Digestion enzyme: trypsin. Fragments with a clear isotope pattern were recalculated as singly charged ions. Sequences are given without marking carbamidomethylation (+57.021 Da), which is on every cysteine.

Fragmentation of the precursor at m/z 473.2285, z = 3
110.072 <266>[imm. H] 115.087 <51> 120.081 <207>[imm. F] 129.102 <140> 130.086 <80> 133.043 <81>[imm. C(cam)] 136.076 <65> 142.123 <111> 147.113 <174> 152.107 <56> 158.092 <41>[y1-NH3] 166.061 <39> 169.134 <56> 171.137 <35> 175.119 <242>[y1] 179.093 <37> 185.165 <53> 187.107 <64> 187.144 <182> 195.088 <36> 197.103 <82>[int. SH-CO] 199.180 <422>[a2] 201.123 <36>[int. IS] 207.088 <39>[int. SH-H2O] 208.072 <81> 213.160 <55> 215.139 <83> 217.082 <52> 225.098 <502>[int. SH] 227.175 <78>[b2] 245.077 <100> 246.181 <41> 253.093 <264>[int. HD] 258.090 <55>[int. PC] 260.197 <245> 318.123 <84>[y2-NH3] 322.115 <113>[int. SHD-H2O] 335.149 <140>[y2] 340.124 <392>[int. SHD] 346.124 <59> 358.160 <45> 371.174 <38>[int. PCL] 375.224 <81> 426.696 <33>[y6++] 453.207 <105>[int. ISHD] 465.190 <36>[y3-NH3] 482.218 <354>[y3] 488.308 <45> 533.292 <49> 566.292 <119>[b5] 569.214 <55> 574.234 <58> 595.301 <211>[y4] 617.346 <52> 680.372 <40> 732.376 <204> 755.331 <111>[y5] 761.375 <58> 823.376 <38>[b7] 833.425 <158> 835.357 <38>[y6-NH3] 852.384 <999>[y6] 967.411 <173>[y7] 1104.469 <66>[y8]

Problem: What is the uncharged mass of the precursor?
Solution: A neutral mass of 1416.664 Da follows from (m/z − 1.00728) × 3.

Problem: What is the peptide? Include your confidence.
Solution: LISHDPCLFCR, probability 99%